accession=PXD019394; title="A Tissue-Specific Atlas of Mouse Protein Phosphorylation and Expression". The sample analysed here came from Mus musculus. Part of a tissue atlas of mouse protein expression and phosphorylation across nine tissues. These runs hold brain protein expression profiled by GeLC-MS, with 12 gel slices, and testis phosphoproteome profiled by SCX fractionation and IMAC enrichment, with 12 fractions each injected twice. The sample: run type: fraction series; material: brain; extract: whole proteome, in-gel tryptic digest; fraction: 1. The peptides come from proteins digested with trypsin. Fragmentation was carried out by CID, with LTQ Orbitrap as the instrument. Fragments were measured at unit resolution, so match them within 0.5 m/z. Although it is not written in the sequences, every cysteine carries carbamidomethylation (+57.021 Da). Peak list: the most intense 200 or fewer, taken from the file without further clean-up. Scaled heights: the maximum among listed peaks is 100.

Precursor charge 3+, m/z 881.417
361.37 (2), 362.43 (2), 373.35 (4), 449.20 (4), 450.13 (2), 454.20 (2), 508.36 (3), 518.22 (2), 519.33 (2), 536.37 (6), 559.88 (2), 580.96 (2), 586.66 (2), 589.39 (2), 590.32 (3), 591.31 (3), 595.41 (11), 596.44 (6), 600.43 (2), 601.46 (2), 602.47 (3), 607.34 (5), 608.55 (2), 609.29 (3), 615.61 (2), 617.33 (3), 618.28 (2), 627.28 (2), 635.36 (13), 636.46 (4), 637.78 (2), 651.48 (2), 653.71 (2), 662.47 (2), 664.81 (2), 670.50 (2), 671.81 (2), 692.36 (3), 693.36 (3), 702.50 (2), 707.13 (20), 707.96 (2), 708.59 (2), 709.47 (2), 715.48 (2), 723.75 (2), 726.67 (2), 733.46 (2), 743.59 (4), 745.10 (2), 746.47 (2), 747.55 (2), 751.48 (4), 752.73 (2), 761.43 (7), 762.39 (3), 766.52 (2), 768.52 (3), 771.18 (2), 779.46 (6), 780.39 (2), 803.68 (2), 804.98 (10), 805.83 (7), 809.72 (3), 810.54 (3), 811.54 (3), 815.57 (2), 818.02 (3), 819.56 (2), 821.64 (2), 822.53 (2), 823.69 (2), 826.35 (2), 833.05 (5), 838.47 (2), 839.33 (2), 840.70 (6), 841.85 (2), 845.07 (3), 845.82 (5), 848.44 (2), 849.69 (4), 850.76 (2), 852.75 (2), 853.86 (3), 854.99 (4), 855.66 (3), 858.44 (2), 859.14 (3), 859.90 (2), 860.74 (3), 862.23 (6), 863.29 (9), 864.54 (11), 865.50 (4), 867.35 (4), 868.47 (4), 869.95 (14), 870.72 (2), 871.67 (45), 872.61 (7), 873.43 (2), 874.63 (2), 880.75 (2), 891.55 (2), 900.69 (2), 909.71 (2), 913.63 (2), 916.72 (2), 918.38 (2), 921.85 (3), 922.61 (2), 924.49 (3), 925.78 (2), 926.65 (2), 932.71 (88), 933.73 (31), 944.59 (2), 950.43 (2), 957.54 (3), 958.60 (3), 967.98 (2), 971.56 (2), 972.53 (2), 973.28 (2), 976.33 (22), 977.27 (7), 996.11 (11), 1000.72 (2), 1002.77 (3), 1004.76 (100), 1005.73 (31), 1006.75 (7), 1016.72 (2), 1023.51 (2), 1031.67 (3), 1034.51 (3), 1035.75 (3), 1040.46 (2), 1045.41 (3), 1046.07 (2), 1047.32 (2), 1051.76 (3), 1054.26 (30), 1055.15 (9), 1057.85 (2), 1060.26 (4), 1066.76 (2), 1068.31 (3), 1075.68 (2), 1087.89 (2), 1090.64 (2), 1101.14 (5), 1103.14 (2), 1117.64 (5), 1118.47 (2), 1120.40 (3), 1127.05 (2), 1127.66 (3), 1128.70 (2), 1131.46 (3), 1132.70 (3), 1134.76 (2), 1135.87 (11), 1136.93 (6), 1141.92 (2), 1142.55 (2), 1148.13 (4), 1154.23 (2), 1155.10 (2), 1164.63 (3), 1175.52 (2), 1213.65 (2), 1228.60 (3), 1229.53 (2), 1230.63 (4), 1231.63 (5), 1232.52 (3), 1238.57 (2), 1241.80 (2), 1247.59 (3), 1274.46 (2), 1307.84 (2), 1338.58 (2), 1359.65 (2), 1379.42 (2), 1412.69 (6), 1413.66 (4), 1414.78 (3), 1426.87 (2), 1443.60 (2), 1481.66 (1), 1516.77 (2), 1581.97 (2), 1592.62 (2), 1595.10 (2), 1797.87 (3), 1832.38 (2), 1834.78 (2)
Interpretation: WGEYVGSPSAPVPVVCFSQPHGER, very high, 99%
Theoretical neutral mass: 2641.2384 Da
Intensity explained: 38%
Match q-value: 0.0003
Measured neutral mass: 2641.229 Da
Order not shown by the fragments: W1-E3, P8-A10, P13-V14, S18-Q19, P20-R24
Fragment assignments: 1004.76 y19++ | 932.71 y17++ | 1054.26 y20++ | 976.33 y18++ | 707.13 y12++ | 635.36 b5 | 595.41 y5 | 1135.87 y21++ | 804.98 y14++ | 536.37 b4 | 1412.69 y12 | 779.46 b7 | 1117.64 y9 | 373.35 b3 | 1413.66 y12 13C | 1230.63 b12 | 636.46 b5 13C | 810.54 y7 | 1034.51 b10 | 1131.46 b11 | 957.54 y8 | 692.36 b6 | 1426.87 b14 | 780.39 b7 13C | 1118.47 y9 13C